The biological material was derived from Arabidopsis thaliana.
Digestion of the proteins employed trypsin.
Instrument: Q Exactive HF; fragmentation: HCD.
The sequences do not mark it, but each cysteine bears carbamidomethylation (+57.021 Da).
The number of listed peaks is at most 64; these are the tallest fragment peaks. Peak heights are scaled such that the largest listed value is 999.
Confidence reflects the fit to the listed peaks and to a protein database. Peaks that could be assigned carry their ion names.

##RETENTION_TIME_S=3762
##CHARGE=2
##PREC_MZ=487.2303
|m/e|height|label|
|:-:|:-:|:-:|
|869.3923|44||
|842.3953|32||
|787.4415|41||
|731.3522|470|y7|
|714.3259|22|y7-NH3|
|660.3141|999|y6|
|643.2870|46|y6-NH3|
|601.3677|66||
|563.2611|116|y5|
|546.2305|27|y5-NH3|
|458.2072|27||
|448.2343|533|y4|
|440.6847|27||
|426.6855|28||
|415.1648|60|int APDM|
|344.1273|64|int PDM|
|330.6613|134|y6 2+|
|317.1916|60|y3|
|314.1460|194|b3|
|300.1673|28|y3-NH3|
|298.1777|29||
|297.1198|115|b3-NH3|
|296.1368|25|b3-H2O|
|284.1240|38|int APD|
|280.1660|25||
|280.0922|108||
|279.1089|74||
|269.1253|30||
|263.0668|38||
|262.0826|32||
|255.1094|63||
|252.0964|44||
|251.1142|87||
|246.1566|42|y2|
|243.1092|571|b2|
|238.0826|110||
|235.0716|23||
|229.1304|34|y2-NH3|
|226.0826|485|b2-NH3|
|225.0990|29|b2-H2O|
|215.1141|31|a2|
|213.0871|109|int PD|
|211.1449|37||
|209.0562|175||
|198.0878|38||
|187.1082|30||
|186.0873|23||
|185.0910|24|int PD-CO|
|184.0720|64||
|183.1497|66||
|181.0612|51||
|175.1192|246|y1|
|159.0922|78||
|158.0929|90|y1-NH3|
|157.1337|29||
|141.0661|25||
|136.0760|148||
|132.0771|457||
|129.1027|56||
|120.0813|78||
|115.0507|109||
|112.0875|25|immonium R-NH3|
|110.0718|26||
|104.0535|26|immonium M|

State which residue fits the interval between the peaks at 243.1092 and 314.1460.
Observed 71.0368, residue mass 71.0371, matched to alanine (A).

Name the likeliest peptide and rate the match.
NQAPDMAAR (99%)

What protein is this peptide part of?
Probable receptor-like protein kinase At2g47060 (At2g47060, O80719), residues 226 to 234 (shared; other genes: 9).